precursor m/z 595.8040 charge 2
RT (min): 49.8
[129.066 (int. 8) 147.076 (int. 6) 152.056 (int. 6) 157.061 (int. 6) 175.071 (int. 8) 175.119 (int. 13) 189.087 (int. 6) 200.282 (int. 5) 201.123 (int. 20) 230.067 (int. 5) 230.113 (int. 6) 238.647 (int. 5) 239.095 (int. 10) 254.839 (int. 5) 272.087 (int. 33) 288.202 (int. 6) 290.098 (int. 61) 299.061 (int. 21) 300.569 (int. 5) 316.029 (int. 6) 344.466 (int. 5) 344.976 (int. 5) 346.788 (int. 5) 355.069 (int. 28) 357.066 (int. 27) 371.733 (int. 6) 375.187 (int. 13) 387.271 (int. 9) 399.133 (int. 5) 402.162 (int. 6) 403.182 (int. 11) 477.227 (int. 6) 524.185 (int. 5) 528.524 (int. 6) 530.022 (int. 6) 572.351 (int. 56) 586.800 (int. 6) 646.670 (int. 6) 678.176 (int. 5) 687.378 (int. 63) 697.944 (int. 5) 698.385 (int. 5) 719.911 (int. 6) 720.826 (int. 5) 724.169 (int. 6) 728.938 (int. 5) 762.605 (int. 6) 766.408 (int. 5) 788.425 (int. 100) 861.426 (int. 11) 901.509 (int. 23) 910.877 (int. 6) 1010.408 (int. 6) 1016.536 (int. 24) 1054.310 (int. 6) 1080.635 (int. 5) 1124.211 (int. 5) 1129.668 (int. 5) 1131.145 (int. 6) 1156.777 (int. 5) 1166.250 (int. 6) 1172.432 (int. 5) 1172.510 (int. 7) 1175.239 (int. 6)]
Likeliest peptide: SSDLTDGQVIR - confident
Mods: none
Formula: C48H83N15O20
Theoretical neutral mass: 1189.5939 Da
Intensity explained: 56%
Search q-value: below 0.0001
Precursor neutral mass: 1189.593 Da
Residues whose order the peaks leave open: G7-Q8
Peak labels:
175.119  y1 +R
288.202  y2 +I
387.271  y3 +V
572.351  y5 +GQ
687.378  y6 +D
788.425  y7 +T
901.509  y8 +L
1016.536  y9 +D
175.071  b2 +SS
290.098  b3 +D
403.182  b4 +L
157.061  b2-H2O
272.087  b3-H2O
147.076  a2
375.187  a4
586.800  prec-H2O 2+
402.162  TDGQ internal

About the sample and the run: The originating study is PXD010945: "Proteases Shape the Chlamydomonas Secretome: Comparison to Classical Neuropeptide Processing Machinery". Source species: Chlamydomonas reinhardtii. Recorded for this sample: material: soluble secretome of mating gametes; extract: SDS-PAGE gel slice, tryptic digest. Digested with trypsin. MS instrument: Orbitrap Fusion.